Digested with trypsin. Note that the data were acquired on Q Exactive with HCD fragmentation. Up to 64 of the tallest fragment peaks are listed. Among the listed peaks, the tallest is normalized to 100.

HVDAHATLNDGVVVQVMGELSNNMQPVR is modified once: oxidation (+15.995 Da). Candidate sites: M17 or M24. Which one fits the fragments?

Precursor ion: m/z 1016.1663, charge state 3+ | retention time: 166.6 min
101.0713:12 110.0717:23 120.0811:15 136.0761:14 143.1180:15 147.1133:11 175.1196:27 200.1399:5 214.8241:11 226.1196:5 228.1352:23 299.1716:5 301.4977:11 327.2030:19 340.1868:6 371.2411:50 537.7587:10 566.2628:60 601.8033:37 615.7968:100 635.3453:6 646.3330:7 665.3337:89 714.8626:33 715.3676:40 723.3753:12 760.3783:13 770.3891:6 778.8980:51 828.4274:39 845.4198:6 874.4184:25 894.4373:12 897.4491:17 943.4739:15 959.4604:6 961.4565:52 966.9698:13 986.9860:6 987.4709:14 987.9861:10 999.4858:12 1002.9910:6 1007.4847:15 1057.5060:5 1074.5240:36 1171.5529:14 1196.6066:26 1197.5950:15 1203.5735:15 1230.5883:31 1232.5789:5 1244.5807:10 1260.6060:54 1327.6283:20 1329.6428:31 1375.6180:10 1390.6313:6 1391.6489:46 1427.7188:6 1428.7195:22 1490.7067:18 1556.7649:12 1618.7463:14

The fragment evidence, y8 at 961.4565, y9 at 1074.5240 and y11 at 1260.6060, agrees with M24 but not with M17. M24 is the modified position, so the peptide reads HVDAHATLNDGVVVQVMGELSNNM[+15.9949]QPVR.

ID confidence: 0.99
Peak identities:
ion	m/z
imm. Q	101.0713
imm. H	110.0717
y1	175.1196
internal LN-28	200.1399
internal QP	226.1196
internal LN	228.1352
internal VVQ	327.2030
y3	371.2411
b10^2+	537.7587
b11^2+	566.2628
b12^2+	615.7968
y5	646.3330
b13^2+	665.3337
b14^2+	714.8626
b14^2+ M+1	715.3676
y6	760.3783
b15-17^2+	770.3891
b15^2+	778.8980
b16^2+	828.4274
b8	845.4198
y7	874.4184
y8-64	897.4491
b9	959.4604
y8	961.4565
b19^2+	986.9860
y9-17	1057.5060
y9	1074.5240
y11-64	1196.6066
y10	1203.5735
b12	1230.5883
y11	1260.6060
b13	1329.6428
y12	1391.6489
b14	1428.7195
y13	1490.7067
b15	1556.7649
y14	1618.7463